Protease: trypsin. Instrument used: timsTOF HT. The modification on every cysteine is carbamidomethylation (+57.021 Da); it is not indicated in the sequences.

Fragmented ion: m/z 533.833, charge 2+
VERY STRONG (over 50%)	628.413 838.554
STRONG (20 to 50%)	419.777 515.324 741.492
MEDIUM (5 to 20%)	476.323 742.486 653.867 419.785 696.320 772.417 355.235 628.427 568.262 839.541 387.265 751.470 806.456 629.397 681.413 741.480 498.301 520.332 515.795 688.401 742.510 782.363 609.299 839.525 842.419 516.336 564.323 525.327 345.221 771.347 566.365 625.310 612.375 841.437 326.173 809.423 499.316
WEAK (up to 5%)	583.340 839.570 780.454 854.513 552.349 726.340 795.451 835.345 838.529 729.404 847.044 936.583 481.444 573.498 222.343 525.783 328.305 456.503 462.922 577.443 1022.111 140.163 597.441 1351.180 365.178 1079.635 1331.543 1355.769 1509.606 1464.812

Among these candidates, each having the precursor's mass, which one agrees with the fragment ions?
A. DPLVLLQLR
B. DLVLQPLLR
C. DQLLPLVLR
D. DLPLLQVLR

Option D.

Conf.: 0.99
Peaks accounted for: 326.173: b3+, 355.235: internal LLQ, 387.265: y3+, 419.777: y7++, 476.323: y8++, 498.301: y4-NH3+, 515.324: y4+, 525.327: precursor-NH3++, 552.349: b5+, 628.413: y5+, 741.492: y6+, 838.554: y7+